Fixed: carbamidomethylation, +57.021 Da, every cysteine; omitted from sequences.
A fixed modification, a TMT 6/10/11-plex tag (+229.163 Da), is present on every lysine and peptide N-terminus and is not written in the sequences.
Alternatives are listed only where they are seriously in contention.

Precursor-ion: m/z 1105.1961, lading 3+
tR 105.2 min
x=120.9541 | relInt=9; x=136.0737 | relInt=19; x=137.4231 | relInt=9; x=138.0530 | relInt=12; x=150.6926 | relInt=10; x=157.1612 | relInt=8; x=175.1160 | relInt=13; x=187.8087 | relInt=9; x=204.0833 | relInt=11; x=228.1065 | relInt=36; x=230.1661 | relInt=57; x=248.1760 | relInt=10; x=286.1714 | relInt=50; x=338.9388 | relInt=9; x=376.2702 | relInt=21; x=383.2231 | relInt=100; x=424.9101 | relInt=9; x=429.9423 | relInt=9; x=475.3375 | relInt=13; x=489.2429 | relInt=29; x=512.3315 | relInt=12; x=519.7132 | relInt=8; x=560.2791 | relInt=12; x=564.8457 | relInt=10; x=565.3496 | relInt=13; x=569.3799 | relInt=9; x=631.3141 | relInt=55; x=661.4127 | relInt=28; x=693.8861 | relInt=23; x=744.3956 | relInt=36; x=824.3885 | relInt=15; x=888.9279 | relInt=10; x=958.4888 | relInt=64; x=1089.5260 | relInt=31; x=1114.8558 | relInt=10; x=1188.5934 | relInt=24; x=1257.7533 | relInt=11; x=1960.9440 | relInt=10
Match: SGDAAIVDMVPGKPM(+15.99)CVESFSDYPPLG
P(correct): 65%
Other possibilities: SGDAAIVDMVP(+15.99)GKPMCVESFSDYPPLG (confidence 20%)
The peaks do not settle the modification site.
From protein: Elongation factor 1-alpha 1 (Eef1a1, P10126); Protein positions: 396-422
Annotated peaks, assuming the first:
* 136.07 = imm. Y
* 230.17 = cleaved tag
* 286.17 = y(3)
* 383.22 = y(4)
* 489.24 = b(3)
* 512.33 = internal PGK
* 560.28 = b(4)
* 631.31 = b(5)
* 744.40 = b(6)
* 958.49 = b(8)
* 1089.53 = b(9)
* 1188.59 = b(10)

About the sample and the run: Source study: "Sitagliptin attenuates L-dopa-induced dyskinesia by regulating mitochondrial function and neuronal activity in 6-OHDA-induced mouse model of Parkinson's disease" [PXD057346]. In terms of species, the sample is from Mus musculus. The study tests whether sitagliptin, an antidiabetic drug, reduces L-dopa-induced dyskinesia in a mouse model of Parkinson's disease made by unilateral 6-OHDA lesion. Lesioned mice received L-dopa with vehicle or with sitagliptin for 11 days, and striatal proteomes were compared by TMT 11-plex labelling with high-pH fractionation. Proteins were digested with trypsin. Instrument and fragmentation method: Orbitrap Exploris 240, HCD.